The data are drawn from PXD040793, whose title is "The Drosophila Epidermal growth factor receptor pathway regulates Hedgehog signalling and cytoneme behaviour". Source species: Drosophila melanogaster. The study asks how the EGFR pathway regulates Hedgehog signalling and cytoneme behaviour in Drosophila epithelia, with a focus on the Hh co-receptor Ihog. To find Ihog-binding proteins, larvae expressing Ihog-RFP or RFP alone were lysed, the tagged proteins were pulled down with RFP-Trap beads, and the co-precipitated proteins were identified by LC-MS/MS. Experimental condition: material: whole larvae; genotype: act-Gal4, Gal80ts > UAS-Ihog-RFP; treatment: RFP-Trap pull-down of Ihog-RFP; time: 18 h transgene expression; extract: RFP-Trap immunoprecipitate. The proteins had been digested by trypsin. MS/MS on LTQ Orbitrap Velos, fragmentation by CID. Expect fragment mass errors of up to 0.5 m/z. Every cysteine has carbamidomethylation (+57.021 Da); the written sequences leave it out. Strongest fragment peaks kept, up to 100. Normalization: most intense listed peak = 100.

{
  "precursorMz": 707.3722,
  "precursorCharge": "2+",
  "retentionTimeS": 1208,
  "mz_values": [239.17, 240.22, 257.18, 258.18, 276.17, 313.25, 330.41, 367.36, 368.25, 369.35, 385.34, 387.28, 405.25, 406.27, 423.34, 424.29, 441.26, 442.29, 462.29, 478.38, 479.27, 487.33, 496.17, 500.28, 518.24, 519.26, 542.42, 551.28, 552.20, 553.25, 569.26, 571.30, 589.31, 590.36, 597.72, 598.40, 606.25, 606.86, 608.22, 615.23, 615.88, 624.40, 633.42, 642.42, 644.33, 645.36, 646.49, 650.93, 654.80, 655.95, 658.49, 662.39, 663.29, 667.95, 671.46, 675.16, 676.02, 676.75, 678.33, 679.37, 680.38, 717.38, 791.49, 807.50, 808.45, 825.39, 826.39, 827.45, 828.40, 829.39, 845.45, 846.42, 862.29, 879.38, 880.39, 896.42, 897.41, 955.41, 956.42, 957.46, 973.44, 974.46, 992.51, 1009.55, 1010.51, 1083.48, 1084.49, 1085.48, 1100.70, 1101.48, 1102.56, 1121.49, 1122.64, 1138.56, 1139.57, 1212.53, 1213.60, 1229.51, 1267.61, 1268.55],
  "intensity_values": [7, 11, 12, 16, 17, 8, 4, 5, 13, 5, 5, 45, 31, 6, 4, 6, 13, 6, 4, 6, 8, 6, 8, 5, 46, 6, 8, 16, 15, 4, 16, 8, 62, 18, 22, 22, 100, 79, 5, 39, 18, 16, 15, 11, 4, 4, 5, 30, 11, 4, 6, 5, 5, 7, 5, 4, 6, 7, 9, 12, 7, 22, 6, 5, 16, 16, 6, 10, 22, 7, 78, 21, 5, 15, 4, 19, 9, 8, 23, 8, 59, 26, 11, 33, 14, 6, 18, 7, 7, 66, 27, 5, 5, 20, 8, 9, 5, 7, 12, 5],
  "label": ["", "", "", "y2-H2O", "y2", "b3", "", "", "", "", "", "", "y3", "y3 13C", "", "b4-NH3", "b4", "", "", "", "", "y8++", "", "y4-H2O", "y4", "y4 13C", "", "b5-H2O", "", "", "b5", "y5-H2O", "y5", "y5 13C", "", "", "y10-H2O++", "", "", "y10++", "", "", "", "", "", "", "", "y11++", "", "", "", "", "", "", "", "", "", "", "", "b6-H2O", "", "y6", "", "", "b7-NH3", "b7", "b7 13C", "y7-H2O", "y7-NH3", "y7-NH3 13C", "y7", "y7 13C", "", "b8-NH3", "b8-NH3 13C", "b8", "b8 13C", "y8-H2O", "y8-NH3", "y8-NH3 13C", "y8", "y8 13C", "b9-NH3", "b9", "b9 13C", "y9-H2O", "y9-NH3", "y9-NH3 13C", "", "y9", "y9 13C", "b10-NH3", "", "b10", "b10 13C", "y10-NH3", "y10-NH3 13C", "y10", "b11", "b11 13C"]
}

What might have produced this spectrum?
LAQQQQQALEEK [almost certain]

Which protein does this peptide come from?
Interference hedgehog (ihog, Q9VM64), residues 779 to 790.

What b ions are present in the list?
b3, b4, b5, b7, b8, b9, b10 and b11.

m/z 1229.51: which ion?
m/z 1229.51 is identified as y10, representing the last 10 residues (QQQQQALEEK), charge 1+.